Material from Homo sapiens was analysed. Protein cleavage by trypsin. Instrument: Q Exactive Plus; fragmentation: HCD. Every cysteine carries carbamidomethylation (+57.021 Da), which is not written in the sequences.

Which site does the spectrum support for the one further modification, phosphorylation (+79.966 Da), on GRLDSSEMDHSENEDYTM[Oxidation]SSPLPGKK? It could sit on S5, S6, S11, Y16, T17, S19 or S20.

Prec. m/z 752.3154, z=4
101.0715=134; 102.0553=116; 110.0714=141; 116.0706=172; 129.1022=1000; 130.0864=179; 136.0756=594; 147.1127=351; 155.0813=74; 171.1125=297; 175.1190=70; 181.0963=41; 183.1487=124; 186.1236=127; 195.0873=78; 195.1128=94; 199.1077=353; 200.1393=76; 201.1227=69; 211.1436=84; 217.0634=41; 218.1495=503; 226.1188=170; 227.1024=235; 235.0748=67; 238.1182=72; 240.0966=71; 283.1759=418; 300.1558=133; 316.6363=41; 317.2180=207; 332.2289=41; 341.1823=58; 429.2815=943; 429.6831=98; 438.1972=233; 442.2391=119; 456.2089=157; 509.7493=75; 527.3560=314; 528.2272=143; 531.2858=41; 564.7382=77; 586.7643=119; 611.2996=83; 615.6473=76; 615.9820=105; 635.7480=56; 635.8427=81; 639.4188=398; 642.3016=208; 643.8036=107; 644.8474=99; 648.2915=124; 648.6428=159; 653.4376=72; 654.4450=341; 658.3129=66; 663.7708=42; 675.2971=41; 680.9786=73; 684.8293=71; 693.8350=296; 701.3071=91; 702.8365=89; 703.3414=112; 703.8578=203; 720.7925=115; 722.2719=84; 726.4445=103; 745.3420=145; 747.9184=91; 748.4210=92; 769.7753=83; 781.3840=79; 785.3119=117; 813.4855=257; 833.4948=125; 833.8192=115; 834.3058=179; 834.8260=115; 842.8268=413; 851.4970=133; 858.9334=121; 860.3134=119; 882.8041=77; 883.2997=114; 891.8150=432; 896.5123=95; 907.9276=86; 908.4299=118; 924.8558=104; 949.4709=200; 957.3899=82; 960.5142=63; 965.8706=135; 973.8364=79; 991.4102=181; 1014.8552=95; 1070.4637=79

Result: site S11, GRLDSSEMDHS[Phospho]ENEDYTM[Oxidation]SSPLPGKK. Looking at b10++ at 564.7382, b7+ at 745.3420 and b9+ at 991.4102, the match is with S11, not with S6. It is S11, and not Y16, that fits b13++ at 769.7753, b14++ at 834.3058 and b15++ at 891.8150. When tested against b10++ at 564.7382, b7+ at 745.3420 and b9+ at 991.4102, the placement at S11 holds and the placement at S5 does not.

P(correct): 0.98
Marked peaks: 147.1127 = y1+, 332.2289 = y3+, 429.2815 = y4+, 639.4188 = y6+, 726.4445 = y7+, 813.4855 = y8+, 960.5142 = y9+, 531.2858 = y10++, 442.2391 = b4+, 745.3420 = b7+, 991.4102 = b9+, 564.7382 = b10++, 769.7753 = b13++, 834.3058 = b14++, 891.8150 = b15++, 129.1022 = y1-H2O+, 130.0864 = y1-NH3+, 896.5123 = y9-CH4SO+, 663.7708 = b12-H3PO4++, 720.7925 = b13-H3PO4++, 785.3119 = b14-H3PO4++, 842.8268 = b15-H3PO4++, 882.8041 = b15-H2O++, 883.2997 = b15-NH3++, 1014.8552 = b17-H2O++, 283.1759 = int PGK, 102.0553 = E immonium, 110.0714 = H immonium, 136.0756 = Y immonium